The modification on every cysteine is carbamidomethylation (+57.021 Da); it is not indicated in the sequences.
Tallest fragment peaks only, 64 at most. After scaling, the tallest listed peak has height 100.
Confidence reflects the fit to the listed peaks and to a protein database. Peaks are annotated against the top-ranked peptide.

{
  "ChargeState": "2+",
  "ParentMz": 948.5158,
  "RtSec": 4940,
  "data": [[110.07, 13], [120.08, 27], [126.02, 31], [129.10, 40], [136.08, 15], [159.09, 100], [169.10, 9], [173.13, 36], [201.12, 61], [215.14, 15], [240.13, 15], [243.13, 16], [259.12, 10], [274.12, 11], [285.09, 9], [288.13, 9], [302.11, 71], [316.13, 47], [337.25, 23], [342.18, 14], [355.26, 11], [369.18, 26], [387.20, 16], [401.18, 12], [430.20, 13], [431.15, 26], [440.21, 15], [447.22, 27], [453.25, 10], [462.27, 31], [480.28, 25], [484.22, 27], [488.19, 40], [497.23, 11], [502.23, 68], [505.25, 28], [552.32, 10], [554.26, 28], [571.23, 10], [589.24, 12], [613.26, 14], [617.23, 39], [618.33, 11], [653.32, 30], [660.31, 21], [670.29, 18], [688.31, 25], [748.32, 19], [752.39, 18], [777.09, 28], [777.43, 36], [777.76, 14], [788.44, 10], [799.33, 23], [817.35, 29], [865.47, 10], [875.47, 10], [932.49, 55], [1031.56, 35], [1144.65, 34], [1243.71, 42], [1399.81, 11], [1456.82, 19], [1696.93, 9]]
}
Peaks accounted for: {"imm. W": 159.09, "PAA internal": 240.13, "y2-H2O": 274.12, "b4": 369.18, "b5": 440.21, "PAAGGV internal": 453.25, "b6": 497.23, "y4": 505.25, "b7": 554.26, "y5": 618.33, "b8": 653.32, "b9": 752.39, "y7": 788.44, "b10": 865.47, "y8": 875.47, "y9": 932.49, "y10": 1031.56, "y11": 1144.65, "y12": 1243.71, "y14": 1399.81, "y15": 1456.82}
Candidate sequences:
1. (+42.01)-ASPAAGGVVIVGSGLIGRSW [confident, 99%]
Modified residues: acetylation on the N-terminus | Elemental formula: C85H138N24O25 | Calculated mass: 1895.0265 Da | Precursor mass error: -5.0 ppm | Share of listed intensity explained: 33% | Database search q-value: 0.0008 | From protein: Lambda-crystallin homolog (Cryl1, Q99KP3) | Organism: Mus musculus | Neutral mass: 1895.017 Da | Residues whose order the peaks leave open: A1-A4, G14-L15, G17-W20

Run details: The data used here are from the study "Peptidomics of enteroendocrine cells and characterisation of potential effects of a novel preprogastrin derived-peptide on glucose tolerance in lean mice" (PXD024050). The biological material was derived from Mus musculus. The peptides under study were measured in the absence of a protease digestion step. Mass spectrometer used: Q Exactive.